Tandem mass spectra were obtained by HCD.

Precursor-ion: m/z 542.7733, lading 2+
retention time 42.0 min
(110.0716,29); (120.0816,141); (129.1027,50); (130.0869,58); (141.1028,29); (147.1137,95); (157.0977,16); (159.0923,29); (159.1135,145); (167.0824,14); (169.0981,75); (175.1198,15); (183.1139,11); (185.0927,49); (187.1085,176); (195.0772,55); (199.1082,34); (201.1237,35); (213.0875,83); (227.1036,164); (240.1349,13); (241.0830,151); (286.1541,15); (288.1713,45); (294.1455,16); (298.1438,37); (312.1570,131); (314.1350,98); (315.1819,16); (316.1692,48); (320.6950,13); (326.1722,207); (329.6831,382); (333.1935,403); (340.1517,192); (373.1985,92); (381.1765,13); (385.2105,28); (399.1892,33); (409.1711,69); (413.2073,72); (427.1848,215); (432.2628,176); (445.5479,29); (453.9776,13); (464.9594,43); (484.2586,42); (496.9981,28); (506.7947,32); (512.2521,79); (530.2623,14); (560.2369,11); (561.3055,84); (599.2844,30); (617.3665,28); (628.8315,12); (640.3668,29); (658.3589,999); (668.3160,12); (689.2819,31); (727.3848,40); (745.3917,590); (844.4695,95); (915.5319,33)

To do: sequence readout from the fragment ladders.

Charge 2+ and m/z 542.7733 put the neutral mass of the precursor at 1083.532 Da.

y ions in order from the C-terminus, measured from water plus a proton (19.018):
y1 147.1137: +128.0959 = K
y2 333.1935: +186.0798 = W
y3 432.2628: +99.0693 = V
y4 561.3055: +129.0427 = E
y5 658.3589: +97.0534 = P
y6 745.3917: +87.0328 = S
From the last y ion to the whole peptide (MH+): 339.15 = an unread stretch

Reading from the N-terminal end, the b series starts at a proton (1.007):
b ion 241.0830: +240.0757 = an unread stretch
b ion 340.1517: +99.0687 = V
b ion 427.1848: +87.0331 = S

Together the steps give <240.0757>VSPEVWK, with each open stretch written as its mass.

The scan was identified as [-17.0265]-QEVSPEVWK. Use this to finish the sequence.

[-17.0265]-QE weighs 240.075, for the gap of 240.0757.
Peptide mass: 1083.524 Da (calculated).

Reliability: very strong
Peaks accounted for:
y5	658.3589
y6	745.3917
y2	333.1935
y5(2+)	329.6831
b4	427.1848
int(PEV)	326.1722
b3	340.1517
y3	432.2628
int(VS)	187.1085
int(PE)	227.1036
b2	241.0830
int(VS-CO)	159.1135
a3	312.1570
int(SPE)	314.1350
y1	147.1137
y6(2+)	373.1985
y4	561.3055
a2	213.0875
int(PEVW)	512.2521
int(VS-H2O)	169.0981
int(EVSP)	413.2073
b4-H2O	409.1711
y1-NH3	130.0869
y1-H2O	129.1027
int(SP)	185.0927
y2-NH3	316.1692
y6-H2O	727.3848
int(PE-CO)	199.1082
a4	399.1892
immonium W	159.0923
y2-H2O	315.1819
int(SP-CO)	157.0977
int(VW)	286.1541
int(SP-H2O)	167.0824